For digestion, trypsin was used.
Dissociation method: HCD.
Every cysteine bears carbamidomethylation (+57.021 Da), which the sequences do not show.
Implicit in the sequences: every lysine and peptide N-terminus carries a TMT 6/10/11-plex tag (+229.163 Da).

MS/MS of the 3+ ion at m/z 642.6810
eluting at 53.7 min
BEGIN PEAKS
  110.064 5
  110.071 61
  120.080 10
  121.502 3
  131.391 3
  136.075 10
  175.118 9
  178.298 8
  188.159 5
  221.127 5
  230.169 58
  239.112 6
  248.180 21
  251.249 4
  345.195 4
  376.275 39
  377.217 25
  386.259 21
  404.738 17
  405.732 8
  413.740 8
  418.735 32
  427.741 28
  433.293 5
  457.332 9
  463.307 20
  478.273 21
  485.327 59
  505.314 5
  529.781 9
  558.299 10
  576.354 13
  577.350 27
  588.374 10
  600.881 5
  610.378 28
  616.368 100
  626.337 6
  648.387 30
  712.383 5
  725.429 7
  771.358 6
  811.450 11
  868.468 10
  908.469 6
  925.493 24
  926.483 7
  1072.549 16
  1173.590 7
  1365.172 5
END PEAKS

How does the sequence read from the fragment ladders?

The neutral mass is 1925.021 Da for the 3+ precursor at m/z 642.6810.

y ladder from the C-terminus, baseline water + proton = 19.018:
y1 376.275: +357.257 = K(+229.16)
y2 463.307: +87.032 = S
y3 577.350: +114.043 = N
y4 648.387: +71.037 = A
y5 811.450: +163.063 = Y
y6 868.468: +57.018 = G
y7 925.493: +57.025 = G
Interval from the last y ion to the full peptide (MH+): 1000.54 = residues not identified by this step

b series (read from the N-terminus; start 1.007, a proton):
b 386.259: +385.252 = maybe R, or G + V, after taking off the terminal +229.16; order not shown
b 485.327: +99.068 = V
b 616.368: +131.041 = M

Joining the ladders at b 616.368 and y 925.493: 385.17 = residues not identified by this step

Putting the steps together: <gap 385.252>VM<gap 385.17>GGYANSK. This is not a full sequence.

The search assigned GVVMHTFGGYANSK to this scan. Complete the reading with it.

The gap of 385.252 is (+229.16)-GV, calculated 385.253.
The gap of 385.17 is HTF, calculated 385.175.
Total: 1925.023 Da calculated, 1925.021 Da from the precursor.

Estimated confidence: firm
Fragment assignments: [(616.368, "b(4)"), (110.071, "Imm-H"), (485.327, "b(3)"), (230.169, "intact tag"), (376.275, "y(1)"), (418.735, "b(6)-H2O++"), (648.387, "y(4)"), (427.741, "b(6)++"), (577.350, "y(3)"), (377.217, "b(5)++"), (925.493, "y(7)"), (386.259, "b(2)"), (463.307, "y(2)"), (811.450, "y(5)"), (588.374, "a(4)"), (120.080, "Imm-F"), (558.299, "b(9)++"), (868.468, "y(6)"), (136.075, "Imm-Y"), (457.332, "a(3)"), (529.781, "b(8)++"), (239.112, "internal HT"), (908.469, "y(7)-NH3")]